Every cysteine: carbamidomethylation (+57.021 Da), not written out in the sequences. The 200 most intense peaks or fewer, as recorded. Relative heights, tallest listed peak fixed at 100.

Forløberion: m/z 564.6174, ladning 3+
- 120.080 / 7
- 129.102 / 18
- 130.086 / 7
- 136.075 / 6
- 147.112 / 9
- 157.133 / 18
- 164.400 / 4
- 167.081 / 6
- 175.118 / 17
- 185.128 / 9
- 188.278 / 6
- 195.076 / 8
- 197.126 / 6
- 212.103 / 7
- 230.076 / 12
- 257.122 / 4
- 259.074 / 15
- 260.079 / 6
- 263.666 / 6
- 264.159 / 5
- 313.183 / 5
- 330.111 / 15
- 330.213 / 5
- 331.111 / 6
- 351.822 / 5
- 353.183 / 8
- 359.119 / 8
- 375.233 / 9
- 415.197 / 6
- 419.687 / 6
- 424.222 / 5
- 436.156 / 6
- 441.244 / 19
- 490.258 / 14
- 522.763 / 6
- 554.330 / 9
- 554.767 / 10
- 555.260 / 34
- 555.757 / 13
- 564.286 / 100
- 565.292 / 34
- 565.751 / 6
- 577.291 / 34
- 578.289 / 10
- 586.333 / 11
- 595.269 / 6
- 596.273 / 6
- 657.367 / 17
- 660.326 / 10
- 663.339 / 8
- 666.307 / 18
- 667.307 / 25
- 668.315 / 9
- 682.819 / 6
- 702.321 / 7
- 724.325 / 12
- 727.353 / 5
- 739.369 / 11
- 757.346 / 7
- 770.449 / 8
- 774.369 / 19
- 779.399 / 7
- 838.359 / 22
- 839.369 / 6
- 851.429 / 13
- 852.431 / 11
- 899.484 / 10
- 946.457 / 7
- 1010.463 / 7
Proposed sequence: LAQQLQTANM(ox)SDSIR 99%
Formula: C68H118N22O26S | Calculated mass: 1690.8308 Da | Matched intensity: 29% | Bonds covered: 11 of 14 | From protein: Cullin-associated NEDD8-dissociated protein 1 (cand-1, G5ED41) | Observed mass: 1690.830 Da | Order not shown by the fragments: L1-A2, T7-A8, S13-I14
Explained peaks: 577.291 y5+, 838.359 y7+, 774.369 y7-CH4SO+, 441.244 b4+, 157.133 a2+, 175.118 y1+, 490.258 y4+, 724.325 y6+, 578.289 y5+ 13C, 660.326 y6-CH4SO+, 185.128 b2+, 375.233 y3+, 554.330 b5+, 1010.463 y9+, 946.457 y9-CH4SO+, 419.687 y7++, 839.369 y7+ 13C, 424.222 b4-NH3+, 313.183 b3+

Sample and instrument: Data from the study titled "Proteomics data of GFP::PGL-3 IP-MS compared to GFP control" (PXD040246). Species: Caenorhabditis elegans. The protease here was trypsin. Instrument used: Orbitrap Exploris 480. Fragmentation used: HCD.